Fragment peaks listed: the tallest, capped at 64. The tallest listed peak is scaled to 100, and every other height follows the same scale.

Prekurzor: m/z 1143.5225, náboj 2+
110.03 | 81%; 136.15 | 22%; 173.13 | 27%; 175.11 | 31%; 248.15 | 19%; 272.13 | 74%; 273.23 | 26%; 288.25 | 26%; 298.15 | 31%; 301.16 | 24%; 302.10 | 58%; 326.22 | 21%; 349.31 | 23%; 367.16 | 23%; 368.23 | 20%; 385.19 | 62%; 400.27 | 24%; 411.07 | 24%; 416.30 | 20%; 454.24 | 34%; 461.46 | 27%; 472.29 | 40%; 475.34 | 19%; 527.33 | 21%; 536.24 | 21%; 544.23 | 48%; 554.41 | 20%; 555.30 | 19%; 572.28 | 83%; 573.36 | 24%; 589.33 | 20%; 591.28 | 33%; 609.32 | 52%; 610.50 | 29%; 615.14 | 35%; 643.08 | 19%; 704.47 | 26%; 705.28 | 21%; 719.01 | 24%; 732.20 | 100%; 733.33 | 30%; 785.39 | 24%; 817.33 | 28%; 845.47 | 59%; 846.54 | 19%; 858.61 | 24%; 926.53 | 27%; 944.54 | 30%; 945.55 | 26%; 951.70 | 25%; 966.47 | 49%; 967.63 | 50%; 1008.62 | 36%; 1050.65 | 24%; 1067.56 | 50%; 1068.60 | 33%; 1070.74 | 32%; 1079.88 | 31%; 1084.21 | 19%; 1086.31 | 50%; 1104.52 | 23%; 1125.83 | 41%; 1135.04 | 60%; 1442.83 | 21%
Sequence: DGVYHC[Carbamidomethyl]LVC[Carbamidomethyl]DTPLFHSHTK - confident, 99%
Chemical formula: C100H148N28O30S2
Calculated monoisotopic mass: 2285.0358 Da
Precursor error: -2.3 ppm
Matched intensity: 52%
Cleavages seen: 15 of 18
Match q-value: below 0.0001
Measured neutral mass: 2285.030 Da
Residues the ladder does not order: Y4-H5, P12-F14
Peak identities:
110.03 | 81% (imm(H)); 136.15 | 22% (imm(Y)); 173.13 | 27% (b2); 175.11 | 31% (none); 248.15 | 19% (y2); 272.13 | 74% (b3); 273.23 | 26% (none); 288.25 | 26% (none); 298.15 | 31% (none); 301.16 | 24% (none); 302.10 | 58% (none); 326.22 | 21% (none); 349.31 | 23% (none); 367.16 | 23% (y3-H2O); 368.23 | 20% (none); 385.19 | 62% (y3); 400.27 | 24% (none); 411.07 | 24% (none); 416.30 | 20% (none); 454.24 | 34% (y4-H2O); 461.46 | 27% (none); 472.29 | 40% (y4); 475.34 | 19% (none); 527.33 | 21% (none); 536.24 | 21% (none); 544.23 | 48% (a5); 554.41 | 20% (none); 555.30 | 19% (none); 572.28 | 83% (b5); 573.36 | 24% (b5 13C); 589.33 | 20% (none); 591.28 | 33% (none); 609.32 | 52% (y5); 610.50 | 29% (none); 615.14 | 35% (none); 643.08 | 19% (none); 704.47 | 26% (none); 705.28 | 21% (none); 719.01 | 24% (none); 732.20 | 100% (b6); 733.33 | 30% (b6 13C); 785.39 | 24% (none); 817.33 | 28% (a7); 845.47 | 59% (b7); 846.54 | 19% (b7 13C); 858.61 | 24% (none); 926.53 | 27% (y15^2 or b8-H2O); 944.54 | 30% (b8); 945.55 | 26% (none); 951.70 | 25% (none); 966.47 | 49% (y8); 967.63 | 50% (none); 1008.62 | 36% (none); 1050.65 | 24% (none); 1067.56 | 50% (y9); 1068.60 | 33% (y9 13C); 1070.74 | 32% (b18^2); 1079.88 | 31% (none); 1084.21 | 19% (none); 1086.31 | 50% (y18^2); 1104.52 | 23% (b9); 1125.83 | 41% (none); 1135.04 | 60% (none); 1442.83 | 21% (none)

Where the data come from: Sample conditions: organism: Salmonella enterica serovar Typhimurium; material: cells; medium: M9CA medium with glucose. Digested with trypsin. Instrument of acquisition: Orbitrap Fusion Lumos. Low-resolution MS/MS; allow 0.5 m/z on fragment masses.